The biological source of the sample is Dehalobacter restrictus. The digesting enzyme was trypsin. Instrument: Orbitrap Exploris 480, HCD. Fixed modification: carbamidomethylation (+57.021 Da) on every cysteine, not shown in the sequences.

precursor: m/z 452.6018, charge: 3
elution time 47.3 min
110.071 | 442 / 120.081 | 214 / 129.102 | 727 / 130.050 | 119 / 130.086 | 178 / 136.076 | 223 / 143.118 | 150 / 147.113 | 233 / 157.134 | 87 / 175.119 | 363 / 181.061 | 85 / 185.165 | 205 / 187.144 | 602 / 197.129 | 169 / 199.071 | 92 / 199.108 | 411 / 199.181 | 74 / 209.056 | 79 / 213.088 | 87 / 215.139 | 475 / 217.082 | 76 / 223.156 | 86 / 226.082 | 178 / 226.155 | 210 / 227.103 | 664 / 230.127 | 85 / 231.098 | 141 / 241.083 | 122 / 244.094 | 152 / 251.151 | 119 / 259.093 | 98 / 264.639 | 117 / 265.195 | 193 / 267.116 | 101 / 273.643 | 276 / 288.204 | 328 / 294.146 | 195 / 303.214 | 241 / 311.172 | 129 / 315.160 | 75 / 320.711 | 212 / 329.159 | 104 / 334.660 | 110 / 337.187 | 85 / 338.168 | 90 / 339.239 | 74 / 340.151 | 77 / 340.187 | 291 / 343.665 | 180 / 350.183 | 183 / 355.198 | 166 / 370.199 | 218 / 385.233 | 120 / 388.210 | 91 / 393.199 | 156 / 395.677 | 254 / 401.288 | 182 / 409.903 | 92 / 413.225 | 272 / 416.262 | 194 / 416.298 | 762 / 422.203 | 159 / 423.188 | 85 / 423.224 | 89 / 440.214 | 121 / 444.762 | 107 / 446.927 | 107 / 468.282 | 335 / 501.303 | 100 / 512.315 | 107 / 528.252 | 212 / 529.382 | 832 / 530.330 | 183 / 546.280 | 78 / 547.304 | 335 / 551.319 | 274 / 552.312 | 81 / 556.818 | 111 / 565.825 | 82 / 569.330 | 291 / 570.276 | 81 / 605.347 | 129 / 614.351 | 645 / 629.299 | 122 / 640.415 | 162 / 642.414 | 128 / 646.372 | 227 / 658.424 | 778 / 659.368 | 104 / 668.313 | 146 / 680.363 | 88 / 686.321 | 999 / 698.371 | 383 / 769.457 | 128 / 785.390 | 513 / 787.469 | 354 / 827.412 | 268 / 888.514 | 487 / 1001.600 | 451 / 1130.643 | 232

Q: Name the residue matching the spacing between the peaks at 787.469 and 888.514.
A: The gap amounts to 101.045; the matching residue is threonine (T) at residue mass 101.048.

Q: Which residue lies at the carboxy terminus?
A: Lysine, written K.

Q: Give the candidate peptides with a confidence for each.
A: KPELTEELIRK
Confidence: 99%
Runners-up: nothing close

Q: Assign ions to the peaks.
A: 147.113 [y1] | 303.214 [y2] | 416.298 [y3] | 529.382 [y4] | 265.195 [y4^2] | 658.424 [y5] | 787.469 [y6] | 888.514 [y7] | 444.762 [y7^2] | 1001.600 [y8] | 501.303 [y8^2] | 1130.643 [y9] | 565.825 [y9^2] | 614.351 [y10^2] | 409.903 [y10^3] | 226.155 [b2] | 355.198 [b3] | 468.282 [b4] | 569.330 [b5] | 698.371 [b6] | 827.412 [b7] | 605.347 [b10^2] | 129.102 [y1-H2O] | 130.086 [y1-NH3] | 640.415 [y5-H2O] | 320.711 [y5-H2O^2] | 769.457 [y6-H2O] | 385.233 [y6-H2O^2] | 556.818 [y9-H2O^2] | 337.187 [b3-H2O] | 338.168 [b3-NH3] | 551.319 [b5-H2O] | 680.363 [b6-H2O] | 446.927 [parent-NH3^3] | 340.187 [int PEL] | 570.276 [int PELTE]
Another precursor seems to contribute: ENITLVGTDTHR (3+, m/z 452.57): 175.119 [y1] | 244.094 [b2] | 413.225 [y3] | 528.252 [y4] | 629.299 [y5] | 686.321 [y6] | 785.390 [y7]